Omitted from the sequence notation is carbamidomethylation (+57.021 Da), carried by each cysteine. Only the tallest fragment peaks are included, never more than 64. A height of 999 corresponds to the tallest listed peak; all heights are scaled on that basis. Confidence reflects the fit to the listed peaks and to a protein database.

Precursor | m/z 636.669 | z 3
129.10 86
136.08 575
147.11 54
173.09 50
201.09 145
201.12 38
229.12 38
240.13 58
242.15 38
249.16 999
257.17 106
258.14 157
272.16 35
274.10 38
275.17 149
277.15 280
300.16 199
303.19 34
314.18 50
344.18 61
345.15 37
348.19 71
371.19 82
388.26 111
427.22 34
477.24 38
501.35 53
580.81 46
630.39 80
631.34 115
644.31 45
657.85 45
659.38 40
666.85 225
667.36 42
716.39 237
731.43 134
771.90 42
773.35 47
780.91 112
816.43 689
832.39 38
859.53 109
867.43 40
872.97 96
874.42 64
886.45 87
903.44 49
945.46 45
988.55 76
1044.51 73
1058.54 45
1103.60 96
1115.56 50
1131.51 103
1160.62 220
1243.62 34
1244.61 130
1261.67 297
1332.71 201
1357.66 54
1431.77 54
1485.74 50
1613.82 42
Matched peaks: 147.11 [y1] | 275.17 [y2] | 388.26 [y3] | 501.35 [y4] | 630.39 [y5] | 731.43 [y6] | 859.53 [y7] | 988.55 [y8] | 1103.60 [y9] | 1160.62 [y10] | 580.81 [y10++] | 1261.67 [y11] | 631.34 [y11++] | 1332.71 [y12] | 666.85 [y12++] | 1431.77 [y13] | 716.39 [y13++] | 780.91 [y14++] | 816.43 [y15++] | 872.97 [y16++] | 277.15 [b2] | 348.19 [b3] | 477.24 [b4] | 129.10 [y1-H2O] | 258.14 [y2-NH3] | 657.85 [y12-H2O++] | 771.90 [y14-H2O++] | 1613.82 [y15-H2O] | 249.16 [a2] | 173.09 [AT internal] | 201.09 [AE internal] | 201.12 [EV-CO internal] | 229.12 [EV internal] | 242.15 [IQ internal] | 272.16 [VAT internal] | 274.10 [TGD internal] | 300.16 [AEV internal] | 344.18 [TEI internal] | 371.19 [AEVA internal] | 136.08 [imm(Y)]
Possible identities:
  YLAEVATGDEKTEIIQK [0.99]
Modified residues: none | Molecular formula: C84H138N20O30 | Calculated monoisotopic mass: 1906.9888 Da | Bond coverage: 16 of 16 | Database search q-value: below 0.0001 | Stretches of unproven order: none

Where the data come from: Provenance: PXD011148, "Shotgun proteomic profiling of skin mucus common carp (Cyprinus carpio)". The sample under study is from Cyprinus carpio. Recorded for this sample: material: skin mucus; treatment: Ichthyophthirius multifiliis exposure by cohabitation; time: 1 day post-exposure; group: exposed 1 day. Cleaved with trypsin. MS used: TripleTOF 5600.